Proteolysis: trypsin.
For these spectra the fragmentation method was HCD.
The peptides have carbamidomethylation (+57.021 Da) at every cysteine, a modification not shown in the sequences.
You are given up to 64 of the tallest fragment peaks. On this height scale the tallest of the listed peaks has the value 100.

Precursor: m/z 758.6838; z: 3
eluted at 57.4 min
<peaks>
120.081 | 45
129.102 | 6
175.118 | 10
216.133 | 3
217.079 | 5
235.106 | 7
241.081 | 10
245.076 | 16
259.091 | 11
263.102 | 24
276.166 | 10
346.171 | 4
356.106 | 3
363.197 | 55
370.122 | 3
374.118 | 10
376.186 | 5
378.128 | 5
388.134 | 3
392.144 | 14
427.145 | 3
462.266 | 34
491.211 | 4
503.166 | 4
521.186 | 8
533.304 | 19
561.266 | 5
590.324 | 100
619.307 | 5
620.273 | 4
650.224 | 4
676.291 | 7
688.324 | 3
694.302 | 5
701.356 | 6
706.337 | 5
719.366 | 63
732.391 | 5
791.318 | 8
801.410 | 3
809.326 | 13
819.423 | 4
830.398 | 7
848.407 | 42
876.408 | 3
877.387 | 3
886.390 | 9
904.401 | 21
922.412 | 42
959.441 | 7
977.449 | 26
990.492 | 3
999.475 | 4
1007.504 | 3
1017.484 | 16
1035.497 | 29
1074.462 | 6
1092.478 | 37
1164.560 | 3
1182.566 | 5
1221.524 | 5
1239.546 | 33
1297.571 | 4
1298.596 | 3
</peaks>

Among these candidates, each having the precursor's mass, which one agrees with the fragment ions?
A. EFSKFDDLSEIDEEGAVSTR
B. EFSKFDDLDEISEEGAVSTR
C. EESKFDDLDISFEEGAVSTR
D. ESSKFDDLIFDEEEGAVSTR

D, i.e. ESSKFDDLIFDEEEGAVSTR.

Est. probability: 99%
Assignments:
m/z 175.118: y1
m/z 276.166: y2
m/z 363.197: y3
m/z 462.266: y4
m/z 533.304: y5
m/z 590.324: y6
m/z 719.366: y7
m/z 848.407: y8
m/z 977.449: y9
m/z 1092.478: y10
m/z 1239.546: y11
m/z 620.273: y11 2+
m/z 217.079: b2
m/z 694.302: b6
m/z 809.326: b7
m/z 922.412: b8
m/z 1035.497: b9
m/z 1182.566: b10
m/z 346.171: y3-NH3
m/z 701.356: y7-H2O
m/z 830.398: y8-H2O
m/z 959.441: y9-H2O
m/z 1074.462: y10-H2O
m/z 1221.524: y11-H2O
m/z 561.266: b5-H2O
m/z 676.291: b6-H2O
m/z 791.318: b7-H2O
m/z 904.401: b8-H2O
m/z 1017.484: b9-H2O
m/z 1164.560: b10-H2O
m/z 1007.504: a9
m/z 216.133: internal-SK
m/z 235.106: internal-FD-CO
m/z 241.081: internal-EE-H2O
m/z 245.076: internal-DE
m/z 259.091: internal-EE
m/z 263.102: internal-FD
m/z 356.106: internal-DEE-H2O
m/z 370.122: internal-EEE-H2O
m/z 374.118: internal-DEE
m/z 376.186: internal-IFD
m/z 378.128: internal-FDD
m/z 388.134: internal-EEE
m/z 392.144: internal-FDE
m/z 491.211: internal-FDDL
m/z 521.186: internal-FDEE
m/z 120.081: Imm-F